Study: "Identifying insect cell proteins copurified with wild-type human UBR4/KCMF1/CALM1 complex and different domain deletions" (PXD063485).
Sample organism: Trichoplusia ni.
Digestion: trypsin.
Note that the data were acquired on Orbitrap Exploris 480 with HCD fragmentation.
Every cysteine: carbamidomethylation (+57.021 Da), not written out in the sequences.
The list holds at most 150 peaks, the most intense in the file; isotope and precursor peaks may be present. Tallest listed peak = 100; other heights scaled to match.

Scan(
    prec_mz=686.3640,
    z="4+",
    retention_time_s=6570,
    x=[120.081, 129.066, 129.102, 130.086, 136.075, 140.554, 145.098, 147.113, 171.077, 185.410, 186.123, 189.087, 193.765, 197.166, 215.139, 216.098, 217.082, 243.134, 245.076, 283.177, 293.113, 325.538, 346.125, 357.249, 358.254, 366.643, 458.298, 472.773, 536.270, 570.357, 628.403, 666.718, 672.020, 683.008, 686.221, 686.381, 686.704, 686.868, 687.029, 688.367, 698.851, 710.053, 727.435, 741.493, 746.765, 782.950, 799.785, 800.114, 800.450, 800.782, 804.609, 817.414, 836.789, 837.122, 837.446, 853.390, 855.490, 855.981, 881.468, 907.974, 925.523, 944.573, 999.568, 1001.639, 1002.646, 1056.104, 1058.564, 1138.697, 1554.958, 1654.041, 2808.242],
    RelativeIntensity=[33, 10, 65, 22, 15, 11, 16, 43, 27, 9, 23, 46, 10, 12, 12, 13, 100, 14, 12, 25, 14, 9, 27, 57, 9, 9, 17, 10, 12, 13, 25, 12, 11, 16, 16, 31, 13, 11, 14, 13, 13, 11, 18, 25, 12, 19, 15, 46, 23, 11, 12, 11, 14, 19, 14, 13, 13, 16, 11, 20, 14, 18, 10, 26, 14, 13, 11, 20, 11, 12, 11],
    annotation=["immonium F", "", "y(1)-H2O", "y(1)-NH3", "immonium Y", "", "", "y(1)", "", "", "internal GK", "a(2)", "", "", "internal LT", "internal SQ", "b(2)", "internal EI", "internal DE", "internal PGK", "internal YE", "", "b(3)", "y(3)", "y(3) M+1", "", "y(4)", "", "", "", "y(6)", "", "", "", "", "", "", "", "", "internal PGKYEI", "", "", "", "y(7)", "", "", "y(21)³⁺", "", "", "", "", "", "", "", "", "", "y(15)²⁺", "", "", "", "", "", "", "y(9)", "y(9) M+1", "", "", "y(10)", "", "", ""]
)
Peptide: TDEPGKYEIEQVSQHFILGLTPLK (90%)
Modifications: none | Chemical formula: C125H196N30O39 | Matched intensity: 52% | Bond coverage: 10 of 23 | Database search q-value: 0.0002 | Protein match: Apolipoprotein D (LOC113503014, A0A7E5WIS6) | Residues: 65-88 | Residues the ladder does not order: T1-D2, P4-I9, E10-Q14, F16-I17, G19-L20, P22-L23